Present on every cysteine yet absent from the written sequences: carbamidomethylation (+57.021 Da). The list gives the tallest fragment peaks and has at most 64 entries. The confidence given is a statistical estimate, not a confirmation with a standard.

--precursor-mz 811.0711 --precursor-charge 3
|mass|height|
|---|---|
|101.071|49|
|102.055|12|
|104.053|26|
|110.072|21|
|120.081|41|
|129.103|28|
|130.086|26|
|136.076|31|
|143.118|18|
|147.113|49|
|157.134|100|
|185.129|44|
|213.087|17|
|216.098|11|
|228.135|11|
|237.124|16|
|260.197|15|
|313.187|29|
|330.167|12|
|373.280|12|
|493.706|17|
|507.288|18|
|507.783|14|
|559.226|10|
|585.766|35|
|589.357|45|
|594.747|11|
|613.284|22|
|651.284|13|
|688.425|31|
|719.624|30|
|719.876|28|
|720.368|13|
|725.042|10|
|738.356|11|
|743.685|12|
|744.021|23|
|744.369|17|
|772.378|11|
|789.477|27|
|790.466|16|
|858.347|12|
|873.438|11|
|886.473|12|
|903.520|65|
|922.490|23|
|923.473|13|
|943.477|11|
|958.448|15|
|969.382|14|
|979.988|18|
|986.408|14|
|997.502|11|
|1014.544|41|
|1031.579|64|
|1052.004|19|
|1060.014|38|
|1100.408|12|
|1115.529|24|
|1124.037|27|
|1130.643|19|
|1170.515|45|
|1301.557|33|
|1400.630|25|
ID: AIQCDVRDPDMVQNTVSELIK
Certainty: firm, 99%
Could also be: -
Calculated mass: 2430.1883 Da | Precursor mass error: +1.3 ppm | Backbone bonds with an ion: 15 of 20 | Protein match: 2,4-dienoyl-CoA reductase [(3E)-enoyl-CoA-producing], mitochondrial (DECR1, Q16698) | Location: 113-133
Fragment assignments:
147.113,y1
260.197,y2
373.280,y3
589.357,y5
688.425,y6
789.477,y7
903.520,y8
1031.579,y9
1130.643,y10
922.490,y16^2
979.988,y17^2
1060.014,y18^2
1124.037,y19^2
185.129,b2
313.187,b3
958.448,b8
1170.515,b10
585.766,b10^2
1301.557,b11
651.284,b11^2
1400.630,b12
129.103,y1-H2O
130.086,y1-NH3
1014.544,y9-NH3
507.288,y9-H2O^2
507.783,y9-NH3^2
1115.529,y19-NH3^2
157.134,a2
213.087,int. DP
216.098,int. NT
228.135,int. VQ
330.167,int. SEL
101.071,Q immonium
102.055,E immonium
104.053,M immonium

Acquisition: The sample material stems from Homo sapiens. Fragmentation type: HCD.